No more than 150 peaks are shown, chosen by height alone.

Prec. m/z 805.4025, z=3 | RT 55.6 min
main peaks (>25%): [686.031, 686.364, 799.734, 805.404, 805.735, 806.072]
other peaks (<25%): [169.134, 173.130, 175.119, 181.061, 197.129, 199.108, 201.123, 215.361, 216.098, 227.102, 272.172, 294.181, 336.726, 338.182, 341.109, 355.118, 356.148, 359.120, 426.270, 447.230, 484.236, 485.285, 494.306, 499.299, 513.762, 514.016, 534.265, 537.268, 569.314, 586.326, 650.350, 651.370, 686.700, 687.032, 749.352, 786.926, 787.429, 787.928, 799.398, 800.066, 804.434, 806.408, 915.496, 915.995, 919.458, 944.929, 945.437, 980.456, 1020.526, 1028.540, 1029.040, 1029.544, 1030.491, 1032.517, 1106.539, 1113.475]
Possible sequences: {"EGGDPEEKGVDRLLGLGSASGSAGR": "90%"}
Modifications: none
Chemical formula: C98H164N32O39
Monoisotopic mass: 2413.1833 Da
Error: +1.0 ppm
Share of listed intensity explained: 73%
Bond coverage: 9 of 24
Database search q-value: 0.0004
Source protein: Multiple myeloma tumor-associated protein 2 homolog (Mmtag2, Q99LX5)
Protein's organism: Mus musculus
Fragment assignments:
175.119 y1
199.108 PE-CO internal
216.098 a3
227.102 PE internal
341.109 b4-H2O
359.120 b4
447.230 y5
534.265 y6
651.370 y14++
749.352 y9
786.926 y17++
787.429 y17++ isotope
787.928 y17++ 2nd isotope
799.398 p-H2O+++
799.734 p-H2O+++ isotope
800.066 p-H2O+++ 2nd isotope
805.404 p+++
805.735 p+++ isotope
806.072 p+++ 2nd isotope
806.408 p+++ 3rd isotope
915.496 y19++
915.995 y19++ isotope
919.458 y11
1028.540 y21++
1029.040 y21++ isotope
1029.544 y21++ 2nd isotope
1113.475 b11

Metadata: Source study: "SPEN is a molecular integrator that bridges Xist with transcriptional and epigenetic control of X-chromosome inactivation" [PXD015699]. The sample originates from Mus musculus. Sample details: material: nuclear extract; extract: GFP-trap immunoprecipitate. Proteins were subjected to digestion with trypsin. Spectra from Q Exactive HF-X, fragmentation method HCD.